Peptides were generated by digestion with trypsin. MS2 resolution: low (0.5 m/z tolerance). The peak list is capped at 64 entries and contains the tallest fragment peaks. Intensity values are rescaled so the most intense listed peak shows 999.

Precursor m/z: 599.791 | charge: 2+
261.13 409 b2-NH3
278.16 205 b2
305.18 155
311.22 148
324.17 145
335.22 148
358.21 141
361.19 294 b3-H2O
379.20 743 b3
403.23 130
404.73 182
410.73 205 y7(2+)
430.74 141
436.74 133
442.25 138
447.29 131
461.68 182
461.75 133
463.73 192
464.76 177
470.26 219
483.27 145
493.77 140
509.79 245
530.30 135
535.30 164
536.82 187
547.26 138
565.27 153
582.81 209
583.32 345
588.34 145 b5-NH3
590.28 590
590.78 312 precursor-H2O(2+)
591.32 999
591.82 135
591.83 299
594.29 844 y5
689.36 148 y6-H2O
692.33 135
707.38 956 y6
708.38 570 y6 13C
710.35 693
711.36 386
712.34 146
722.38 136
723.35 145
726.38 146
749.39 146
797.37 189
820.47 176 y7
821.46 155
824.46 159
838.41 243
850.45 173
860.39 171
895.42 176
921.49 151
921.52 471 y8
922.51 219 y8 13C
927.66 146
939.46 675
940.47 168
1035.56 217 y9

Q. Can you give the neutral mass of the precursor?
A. Take the m/z, subtract 1.00728, multiply what remains by 2, and you get 1197.567 Da.

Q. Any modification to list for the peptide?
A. Yes (oxidation on M7).

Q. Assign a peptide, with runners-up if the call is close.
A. YNTLIEM[+15.9949]NGK
ID confidence: 99%

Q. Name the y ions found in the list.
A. y5, y6, y7, y8 and y9.